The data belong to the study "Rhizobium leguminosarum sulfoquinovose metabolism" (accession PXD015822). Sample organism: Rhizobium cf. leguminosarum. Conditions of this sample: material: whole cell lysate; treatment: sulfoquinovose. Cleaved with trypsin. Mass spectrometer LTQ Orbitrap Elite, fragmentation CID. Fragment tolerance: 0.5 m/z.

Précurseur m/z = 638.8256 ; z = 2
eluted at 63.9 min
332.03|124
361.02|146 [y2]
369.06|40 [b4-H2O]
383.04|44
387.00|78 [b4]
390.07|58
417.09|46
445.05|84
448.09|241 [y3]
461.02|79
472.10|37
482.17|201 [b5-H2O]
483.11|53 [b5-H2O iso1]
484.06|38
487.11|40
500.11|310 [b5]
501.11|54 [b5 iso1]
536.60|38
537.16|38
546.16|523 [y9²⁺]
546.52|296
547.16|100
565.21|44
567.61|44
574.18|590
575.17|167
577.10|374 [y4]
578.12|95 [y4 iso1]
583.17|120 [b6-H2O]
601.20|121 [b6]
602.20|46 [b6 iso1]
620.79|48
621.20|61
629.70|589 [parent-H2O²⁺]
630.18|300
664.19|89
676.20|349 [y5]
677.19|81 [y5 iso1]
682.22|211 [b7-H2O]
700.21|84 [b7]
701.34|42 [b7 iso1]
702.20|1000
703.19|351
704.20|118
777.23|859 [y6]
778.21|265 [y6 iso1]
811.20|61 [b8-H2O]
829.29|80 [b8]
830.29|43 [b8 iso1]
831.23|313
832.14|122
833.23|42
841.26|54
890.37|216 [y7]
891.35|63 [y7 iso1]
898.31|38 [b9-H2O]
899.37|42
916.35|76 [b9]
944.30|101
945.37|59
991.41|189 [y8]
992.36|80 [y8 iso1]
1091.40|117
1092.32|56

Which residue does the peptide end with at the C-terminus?
The residue is arginine (R).

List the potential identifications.
ADVTLTVESWR
Certainty: 90%
Other possibilities: -